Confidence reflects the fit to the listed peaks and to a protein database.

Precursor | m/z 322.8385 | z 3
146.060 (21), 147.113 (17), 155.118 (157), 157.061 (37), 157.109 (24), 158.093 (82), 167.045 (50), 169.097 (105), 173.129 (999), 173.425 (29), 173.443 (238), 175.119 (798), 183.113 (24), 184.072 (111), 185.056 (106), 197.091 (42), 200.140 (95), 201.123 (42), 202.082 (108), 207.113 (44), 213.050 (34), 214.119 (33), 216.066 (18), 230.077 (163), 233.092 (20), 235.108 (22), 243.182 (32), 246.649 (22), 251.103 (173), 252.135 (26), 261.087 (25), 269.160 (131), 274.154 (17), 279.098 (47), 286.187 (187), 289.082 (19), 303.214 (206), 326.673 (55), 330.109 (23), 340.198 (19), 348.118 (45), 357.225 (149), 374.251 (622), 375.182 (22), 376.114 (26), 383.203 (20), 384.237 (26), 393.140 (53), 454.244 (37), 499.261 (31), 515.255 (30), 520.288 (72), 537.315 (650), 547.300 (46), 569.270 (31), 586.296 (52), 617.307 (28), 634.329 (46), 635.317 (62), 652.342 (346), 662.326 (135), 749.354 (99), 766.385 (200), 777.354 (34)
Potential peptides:
#1 TVNDYAKR - 99%
PTMs: none; Calculated monoisotopic mass: 965.4930 Da; Share of listed intensity explained: 76%; Bonds covered: 6 of 7; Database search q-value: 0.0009
Ion assignments: 157.11 y1-H2O; 158.09 y1-NH3; 173.13 a2; 175.12 y1; 183.11 b2-H2O; 200.14 int(AK); 201.12 b2; 202.08 int(ND-CO); 207.11 int(YA-CO); 214.12 int(VN); 230.08 int(ND); 235.11 int(YA); 251.10 int(DY-CO); 269.16 y4^2; 279.10 int(DY); 286.19 y2-NH3; 303.21 y2; 326.67 y5^2; 357.23 y3-NH3; 374.25 y3; 375.18 y6-NH3^2; 393.14 int(NDY); 520.29 y4-NH3; 537.32 y4; 634.33 y5-H2O; 635.32 y5-NH3; 652.34 y5; 749.35 y6-NH3; 766.39 y6

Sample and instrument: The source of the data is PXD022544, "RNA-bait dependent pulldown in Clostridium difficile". organism=Clostridioides difficile 630. Recorded for this sample: strain: 630; material: cell lysate; extract: RNA-bait pull-down eluate (streptavidin beads). The proteins were cleaved with trypsin. The measurements used Orbitrap Fusion as the mass spectrometer and HCD for fragmentation.